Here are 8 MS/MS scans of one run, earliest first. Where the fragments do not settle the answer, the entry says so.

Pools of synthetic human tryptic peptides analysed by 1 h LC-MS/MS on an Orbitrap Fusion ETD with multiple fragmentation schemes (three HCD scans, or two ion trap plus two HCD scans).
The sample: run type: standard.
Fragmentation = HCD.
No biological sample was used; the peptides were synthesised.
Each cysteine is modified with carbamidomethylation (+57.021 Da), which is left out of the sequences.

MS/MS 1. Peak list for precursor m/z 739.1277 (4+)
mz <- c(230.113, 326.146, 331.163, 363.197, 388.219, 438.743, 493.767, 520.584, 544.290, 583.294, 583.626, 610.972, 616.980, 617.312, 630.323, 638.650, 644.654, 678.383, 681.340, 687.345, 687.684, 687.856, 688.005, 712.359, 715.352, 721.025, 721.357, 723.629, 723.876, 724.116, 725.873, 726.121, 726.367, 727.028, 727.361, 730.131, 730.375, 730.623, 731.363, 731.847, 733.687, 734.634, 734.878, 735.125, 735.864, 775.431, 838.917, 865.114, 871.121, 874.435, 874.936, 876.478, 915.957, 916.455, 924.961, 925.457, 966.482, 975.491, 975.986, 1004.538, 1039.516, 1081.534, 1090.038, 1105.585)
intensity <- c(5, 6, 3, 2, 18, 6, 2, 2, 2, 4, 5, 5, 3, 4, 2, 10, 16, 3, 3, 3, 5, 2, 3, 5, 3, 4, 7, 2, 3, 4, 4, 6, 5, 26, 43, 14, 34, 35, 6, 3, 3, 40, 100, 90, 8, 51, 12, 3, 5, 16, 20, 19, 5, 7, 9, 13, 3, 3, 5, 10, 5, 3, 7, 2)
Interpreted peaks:
363.197: y3+
678.383: y6+
775.431: y7+
388.219: y7++
876.478: y8+
438.743: y8++
1004.538: y9+
1105.585: y10+
326.146: b3+
838.917: b16++
874.435: b17++
583.294: b17+++
924.961: b18++
616.980: b18+++
975.491: b19++
1039.516: b20++
1090.038: b21++
727.028: b21+++
493.767: y9-H2O++
544.290: y10-H2O++
731.847: b14-H2O++
915.957: b18-H2O++
916.455: b18-NH3++
966.482: b19-H2O++
1081.534: b21-NH3++
734.634: prec-H2O++++
734.878: prec-NH3++++
230.113: TQ internal
331.163: TTQ internal
583.626: b17+++ iso1
617.312: b18+++ iso1
727.361: b21+++ iso1
735.125: prec-NH3++++ iso1
874.936: b17++ iso1
925.457: b18++ iso1
975.986: b19++ iso1
Top candidate: STHPSPPTTRTSETPVATTQTPTTLTSR
Posterior probability: 90%

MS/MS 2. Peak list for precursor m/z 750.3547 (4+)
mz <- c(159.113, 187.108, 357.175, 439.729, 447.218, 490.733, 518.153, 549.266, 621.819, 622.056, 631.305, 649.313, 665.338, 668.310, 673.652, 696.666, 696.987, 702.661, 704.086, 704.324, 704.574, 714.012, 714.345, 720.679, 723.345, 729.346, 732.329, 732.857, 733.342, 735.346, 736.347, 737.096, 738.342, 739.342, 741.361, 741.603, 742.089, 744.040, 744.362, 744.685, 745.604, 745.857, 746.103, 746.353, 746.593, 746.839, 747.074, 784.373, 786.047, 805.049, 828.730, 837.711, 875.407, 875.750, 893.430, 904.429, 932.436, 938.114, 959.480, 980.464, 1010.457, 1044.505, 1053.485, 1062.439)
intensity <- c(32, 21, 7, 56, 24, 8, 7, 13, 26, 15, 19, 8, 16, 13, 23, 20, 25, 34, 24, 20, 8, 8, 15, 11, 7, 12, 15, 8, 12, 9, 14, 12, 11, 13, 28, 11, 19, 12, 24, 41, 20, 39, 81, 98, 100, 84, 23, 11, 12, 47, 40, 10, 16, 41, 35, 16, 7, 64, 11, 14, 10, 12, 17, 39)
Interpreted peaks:
649.313: y6+
893.430: y8+
447.218: y8++
980.464: y9+
490.733: y9++
696.987: y18+++
720.679: y19+++
875.407: y23+++
904.429: y24+++
938.114: y25+++
187.108: b2+
738.342: b14++
673.652: b18+++
1053.485: b19++
702.661: b19+++
631.305: y6-H2O+
357.175: b4-H2O+
729.346: b14-H2O++
1044.505: b19-H2O++
159.113: a2+
745.857: prec-H2O++++
746.103: prec-NH3++++
746.353: prec-NH3++++ iso1
Top candidate: SVTSPHTEARQSGHTWQQSPFCLGSGR
Posterior probability: 90%

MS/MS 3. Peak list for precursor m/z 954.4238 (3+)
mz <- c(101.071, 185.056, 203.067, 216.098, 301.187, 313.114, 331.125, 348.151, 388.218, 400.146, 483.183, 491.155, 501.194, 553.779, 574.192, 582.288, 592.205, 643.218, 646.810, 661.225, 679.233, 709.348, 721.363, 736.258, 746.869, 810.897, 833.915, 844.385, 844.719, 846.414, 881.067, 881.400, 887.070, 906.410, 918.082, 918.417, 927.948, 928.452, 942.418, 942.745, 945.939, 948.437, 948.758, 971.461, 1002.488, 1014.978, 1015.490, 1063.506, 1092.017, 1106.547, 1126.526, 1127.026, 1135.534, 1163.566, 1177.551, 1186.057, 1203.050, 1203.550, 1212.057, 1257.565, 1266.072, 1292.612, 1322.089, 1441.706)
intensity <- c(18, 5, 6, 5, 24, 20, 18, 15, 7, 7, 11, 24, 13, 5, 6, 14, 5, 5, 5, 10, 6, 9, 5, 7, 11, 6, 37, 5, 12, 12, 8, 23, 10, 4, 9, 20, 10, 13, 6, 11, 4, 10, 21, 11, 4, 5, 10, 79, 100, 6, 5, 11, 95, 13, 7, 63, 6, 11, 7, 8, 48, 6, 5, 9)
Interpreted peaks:
301.187: y3+
388.218: y4+
709.348: y7+
1106.547: y11+
553.779: y11++
1163.566: y12+
582.288: y12++
1292.612: y13+
646.810: y13++
746.869: y15++
810.897: y16++
846.414: y17++
927.948: y18++
971.461: y19++
1014.978: y20++
1063.506: y21++
1092.017: y22++
1135.534: y23++
1186.057: y24++
1266.072: y25++
844.385: y25+++
887.070: y26+++
203.067: b2+
331.125: b3+
491.155: b4+
592.205: b5+
679.233: b6+
736.258: b7+
1126.526: y23-H2O++
1127.026: y23-NH3++
1177.551: y24-NH3++
1257.565: y25-NH3++
185.056: b2-H2O+
313.114: b3-H2O+
574.192: b5-H2O+
661.225: b6-H2O+
216.098: SQ internal
101.071: imm Q
844.719: y25+++ iso1
928.452: y18++ iso1
Top candidate: DSQCTSGPSSYAQSLEGPGKDSSFSPGK
Posterior probability: 98%

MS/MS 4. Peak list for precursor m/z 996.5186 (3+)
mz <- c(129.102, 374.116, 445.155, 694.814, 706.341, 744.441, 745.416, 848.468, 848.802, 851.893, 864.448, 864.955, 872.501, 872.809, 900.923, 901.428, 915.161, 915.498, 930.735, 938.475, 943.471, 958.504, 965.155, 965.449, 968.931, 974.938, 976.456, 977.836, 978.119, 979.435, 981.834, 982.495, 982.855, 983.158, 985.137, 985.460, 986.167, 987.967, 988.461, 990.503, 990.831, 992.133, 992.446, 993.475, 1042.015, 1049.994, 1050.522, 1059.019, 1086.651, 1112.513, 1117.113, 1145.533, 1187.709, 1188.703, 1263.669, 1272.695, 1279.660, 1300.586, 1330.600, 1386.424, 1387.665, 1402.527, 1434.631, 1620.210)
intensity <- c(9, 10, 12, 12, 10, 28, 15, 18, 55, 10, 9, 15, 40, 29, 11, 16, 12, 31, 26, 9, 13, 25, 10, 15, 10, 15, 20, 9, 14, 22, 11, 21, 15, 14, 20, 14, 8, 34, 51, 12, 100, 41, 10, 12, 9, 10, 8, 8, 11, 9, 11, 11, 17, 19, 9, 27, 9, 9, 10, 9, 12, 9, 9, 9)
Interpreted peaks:
1086.651: y10+
1187.709: y11+
915.161: y26+++
374.116: b3+
445.155: b4+
1330.600: b12+
900.923: b17++
129.102: y1-H2O+
1263.669: y24-NH3++
993.475: b19-NH3++
1049.994: b20-NH3++
990.503: prec-H2O+++
990.831: prec-NH3+++
901.428: b17++ iso1
915.498: y26+++ iso1
1188.703: y11+ iso1
Top candidate: DEEAPSKQCVSVGVSQVTTLKPALSTQK
Posterior probability: 60%

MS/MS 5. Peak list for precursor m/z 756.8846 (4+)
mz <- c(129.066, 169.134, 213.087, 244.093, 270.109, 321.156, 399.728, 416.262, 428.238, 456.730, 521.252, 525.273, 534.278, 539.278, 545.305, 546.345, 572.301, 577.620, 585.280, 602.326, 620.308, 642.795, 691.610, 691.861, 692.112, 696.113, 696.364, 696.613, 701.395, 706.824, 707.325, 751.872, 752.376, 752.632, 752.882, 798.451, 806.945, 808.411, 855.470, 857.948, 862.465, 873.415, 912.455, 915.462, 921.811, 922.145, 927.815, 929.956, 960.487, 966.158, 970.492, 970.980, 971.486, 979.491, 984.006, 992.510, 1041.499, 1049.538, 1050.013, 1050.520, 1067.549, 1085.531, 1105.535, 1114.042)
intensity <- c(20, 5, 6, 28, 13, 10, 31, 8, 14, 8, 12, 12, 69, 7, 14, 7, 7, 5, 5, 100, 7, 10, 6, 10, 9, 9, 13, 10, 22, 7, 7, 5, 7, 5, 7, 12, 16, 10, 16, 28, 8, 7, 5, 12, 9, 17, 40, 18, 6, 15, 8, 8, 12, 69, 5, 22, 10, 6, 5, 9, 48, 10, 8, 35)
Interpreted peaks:
416.262: y3+
545.305: y4+
602.326: y5+
701.395: y6+
798.451: y7+
399.728: y7++
855.470: y8+
428.238: y8++
970.492: y9+
1067.549: y10+
534.278: y10++
806.945: y15++
992.510: y18++
927.815: y25+++
696.113: y25++++
966.158: y26+++
129.066: b2+
244.093: b3+
912.455: b9+
456.730: b9++
1041.499: b10+
521.252: b10++
642.795: b12++
706.824: b13++
873.415: b16++
929.956: b17++
620.308: b17+++
979.491: b18++
1085.531: b20++
1114.042: b21++
808.411: b23+++
1049.538: y10-H2O+
1050.520: y10-NH3+
525.273: y10-H2O++
862.465: y16-NH3++
984.006: y18-NH3++
970.980: b18-NH3++
1105.535: b21-NH3++
752.376: prec-H2O++++
752.632: prec-NH3++++
213.087: DP internal
270.109: PDG internal
696.364: y25++++ iso1
696.613: y25++++ iso2
707.325: b13++ iso1
752.882: prec-NH3++++ iso1
971.486: b18-NH3++ iso1
Top candidate: GADPSTRNLENEQPVHLVPDGPVGEQIR
Posterior probability: 99%

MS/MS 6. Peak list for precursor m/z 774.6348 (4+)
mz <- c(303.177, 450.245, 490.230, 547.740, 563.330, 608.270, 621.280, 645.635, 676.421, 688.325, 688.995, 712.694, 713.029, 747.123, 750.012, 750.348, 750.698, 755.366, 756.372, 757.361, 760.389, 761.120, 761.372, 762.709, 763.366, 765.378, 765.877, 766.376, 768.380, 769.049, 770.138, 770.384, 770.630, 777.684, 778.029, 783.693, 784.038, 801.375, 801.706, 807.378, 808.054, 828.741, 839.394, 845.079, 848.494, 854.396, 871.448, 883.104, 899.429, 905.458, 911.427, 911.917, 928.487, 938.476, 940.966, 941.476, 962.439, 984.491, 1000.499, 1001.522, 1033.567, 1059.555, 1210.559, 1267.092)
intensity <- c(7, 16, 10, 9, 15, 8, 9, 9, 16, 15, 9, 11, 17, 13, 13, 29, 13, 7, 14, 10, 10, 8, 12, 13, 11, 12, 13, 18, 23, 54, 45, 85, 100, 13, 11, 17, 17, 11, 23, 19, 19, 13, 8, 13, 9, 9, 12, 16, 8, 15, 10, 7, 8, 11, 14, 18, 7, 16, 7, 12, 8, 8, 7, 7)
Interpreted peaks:
303.177: y3+
450.245: y4+
563.330: y5+
676.421: y6+
848.494: y8+
1033.567: y10+
871.448: y16++
1001.522: y18++
828.741: y22+++
490.230: b9++
547.740: b10++
621.280: b11++
645.635: b17+++
688.325: b18+++
750.012: b20+++
783.693: b21+++
1210.559: b22++
807.378: b22+++
1267.092: b23++
845.079: b23+++
962.439: b9-NH3+
770.138: prec-H2O++++
770.384: prec-NH3++++
750.348: b20+++ iso1
770.630: prec-NH3++++ iso1
Top candidate: PGEAKETHEDFLENSHLQGQTALIFGAR
Posterior probability: 90%

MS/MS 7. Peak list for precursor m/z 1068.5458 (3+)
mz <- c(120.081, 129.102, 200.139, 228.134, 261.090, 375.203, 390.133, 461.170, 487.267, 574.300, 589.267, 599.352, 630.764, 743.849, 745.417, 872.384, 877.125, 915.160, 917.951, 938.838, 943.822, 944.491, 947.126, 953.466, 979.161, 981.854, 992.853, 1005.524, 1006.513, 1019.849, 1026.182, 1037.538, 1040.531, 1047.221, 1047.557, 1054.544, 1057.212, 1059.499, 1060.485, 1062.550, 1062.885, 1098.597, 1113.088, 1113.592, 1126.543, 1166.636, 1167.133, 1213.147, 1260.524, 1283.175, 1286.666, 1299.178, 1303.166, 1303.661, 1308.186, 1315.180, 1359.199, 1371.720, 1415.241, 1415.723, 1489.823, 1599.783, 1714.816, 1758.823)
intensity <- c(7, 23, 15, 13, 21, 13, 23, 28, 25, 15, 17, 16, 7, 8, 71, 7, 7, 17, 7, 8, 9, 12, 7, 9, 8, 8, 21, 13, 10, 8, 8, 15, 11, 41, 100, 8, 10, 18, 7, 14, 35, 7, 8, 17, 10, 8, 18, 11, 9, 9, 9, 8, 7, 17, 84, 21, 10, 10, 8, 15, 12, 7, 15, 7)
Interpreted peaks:
487.267: y4+
574.300: y5+
1489.823: y13+
745.417: y13++
1166.636: y20++
1308.186: y23++
938.838: y25+++
981.854: y26+++
261.090: b2+
390.133: b3+
461.170: b4+
589.267: b5+
872.384: b8+
1260.524: b11+
630.764: b11++
743.849: b13++
1599.783: b14+
1714.816: b15+
1359.199: b24++
129.102: y1-H2O+
1299.178: y23-H2O++
1062.550: prec-H2O+++
200.139: AK internal
228.134: NL internal
1062.885: prec-H2O+++ iso1
1167.133: y20++ iso1
Top candidate: MEEAKPADSWDLIIDPNLKHNVLSPGWK
Posterior probability: 90%

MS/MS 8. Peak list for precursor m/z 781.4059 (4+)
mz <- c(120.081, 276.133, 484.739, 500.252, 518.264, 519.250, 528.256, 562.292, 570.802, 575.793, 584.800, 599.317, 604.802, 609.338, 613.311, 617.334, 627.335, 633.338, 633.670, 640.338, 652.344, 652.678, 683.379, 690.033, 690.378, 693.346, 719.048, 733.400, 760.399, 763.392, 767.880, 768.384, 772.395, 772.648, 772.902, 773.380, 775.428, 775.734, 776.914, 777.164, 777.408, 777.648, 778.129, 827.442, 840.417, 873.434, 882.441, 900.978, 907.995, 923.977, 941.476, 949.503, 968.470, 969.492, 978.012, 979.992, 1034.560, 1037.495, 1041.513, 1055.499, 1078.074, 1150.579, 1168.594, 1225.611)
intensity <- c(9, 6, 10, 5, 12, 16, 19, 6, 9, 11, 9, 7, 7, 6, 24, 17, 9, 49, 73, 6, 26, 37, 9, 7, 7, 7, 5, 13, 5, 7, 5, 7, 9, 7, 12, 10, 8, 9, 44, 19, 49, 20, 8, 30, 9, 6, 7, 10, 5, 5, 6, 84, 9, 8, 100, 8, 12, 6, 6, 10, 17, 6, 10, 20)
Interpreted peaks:
609.338: y11++
733.400: y13++
776.914: y14++
827.442: y15++
900.978: y16++
949.503: y17++
633.338: y17+++
978.012: y18++
652.344: y18+++
1034.560: y19++
690.033: y19+++
1078.074: y20++
719.048: y20+++
693.346: b6+
840.417: b7+
968.470: b8+
484.739: b8++
1055.499: b9+
528.256: b9++
1168.594: b10+
584.800: b10++
1225.611: b11+
613.311: b11++
969.492: y18-NH3++
1037.495: b9-H2O+
519.250: b9-H2O++
1150.579: b10-H2O+
575.793: b10-H2O++
604.802: b11-NH3++
979.992: b18-H2O++
276.133: FQ internal
120.081: imm F
633.670: y17+++ iso1
652.678: y18+++ iso1
Top candidate: WVHQAAFQSLGPFTSTFANPSRAGLYLR
Posterior probability: 90%